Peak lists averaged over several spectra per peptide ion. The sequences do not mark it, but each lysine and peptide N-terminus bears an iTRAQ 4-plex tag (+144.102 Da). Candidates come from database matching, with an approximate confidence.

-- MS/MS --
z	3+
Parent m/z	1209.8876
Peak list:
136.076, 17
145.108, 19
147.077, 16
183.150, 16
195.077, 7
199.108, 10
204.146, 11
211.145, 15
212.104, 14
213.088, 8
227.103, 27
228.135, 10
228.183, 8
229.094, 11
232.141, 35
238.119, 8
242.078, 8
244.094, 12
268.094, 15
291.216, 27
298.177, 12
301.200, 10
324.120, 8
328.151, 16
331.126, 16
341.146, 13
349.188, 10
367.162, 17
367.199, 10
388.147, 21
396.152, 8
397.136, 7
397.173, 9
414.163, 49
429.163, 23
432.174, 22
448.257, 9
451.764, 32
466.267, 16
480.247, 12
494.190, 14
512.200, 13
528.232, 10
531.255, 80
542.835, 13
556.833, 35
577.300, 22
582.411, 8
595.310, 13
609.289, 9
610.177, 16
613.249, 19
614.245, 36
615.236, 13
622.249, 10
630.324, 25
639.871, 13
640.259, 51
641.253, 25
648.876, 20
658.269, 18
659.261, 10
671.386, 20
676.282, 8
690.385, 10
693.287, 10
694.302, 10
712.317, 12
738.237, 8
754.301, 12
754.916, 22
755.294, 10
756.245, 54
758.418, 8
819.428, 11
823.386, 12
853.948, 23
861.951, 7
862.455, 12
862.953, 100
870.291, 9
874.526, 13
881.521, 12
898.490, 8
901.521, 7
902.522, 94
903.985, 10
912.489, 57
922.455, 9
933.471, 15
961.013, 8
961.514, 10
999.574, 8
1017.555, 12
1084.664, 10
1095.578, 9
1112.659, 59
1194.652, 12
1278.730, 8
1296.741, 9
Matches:
* SPSDVKPLPSPDTDVPLSS[+79.9663]VEIENPETS[+79.9663]DQ - 45%
* SPSDVKPLPSPDTDVPLS[+79.9663]SVEIENPETS[+79.9663]DQ - 40%
* SPSDVKPLPSPDTDVPLSS[+79.9663]VEIENPET[+79.9663]SDQ - 5%
* SPSDVKPLPSPDTDVPLS[+79.9663]SVEIENPET[+79.9663]SDQ - 5%
Explained peaks under the best match: whole tag at 145.108 | y(1) at 147.077 | int PL-CO at 183.150 | int PE-CO at 199.108 | a(1) at 204.146 | int PL at 211.145 | int NP at 212.104 | int PD at 213.088 | int PE at 227.103 | b(1) at 232.141 | y(2)-H2O at 244.094 | int LPS at 298.177 | a(2) at 301.200 | int PET at 328.151 | y(3)-H3PO4 at 331.126 | int ENP at 341.146 | int PSPD at 397.173 | int PDTD at 429.163 | y(4)-H3PO4 at 432.174 | b(6)++ at 451.764 | int PDTDV at 528.232 | b(4) at 531.255 | b(8)++ at 556.833 | int VKPL at 582.411 | int PETS[+79.9663]D at 610.177 | int PSPDTD at 613.249 | b(5) at 630.324 | b(10)-H2O++ at 639.871 | b(10)++ at 648.876 | y(6)-H3PO4 at 658.269 | int PSDVK at 671.386 | int PLSS[+79.9663]VE at 693.287 | y(6)-H2O at 738.237 | b(12)++ at 754.916 | y(6) at 756.245 | b(14)-H2O++ at 853.948 | b(14)++ at 862.953 | y(7) at 870.291 | a(6) at 874.526 | b(6) at 902.522 | b(15)++ at 912.489 | b(16)++ at 961.013 | b(16)++ 13C at 961.514 | b(7) at 999.574 | b(17)++ at 1017.555 | a(8) at 1084.664 | b(19)-H3PO4++ at 1095.578 | b(8) at 1112.659 | b(10)-H2O at 1278.730 | b(10) at 1296.741

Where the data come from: Species of origin: Plasmodium falciparum. Fragmentation = HCD.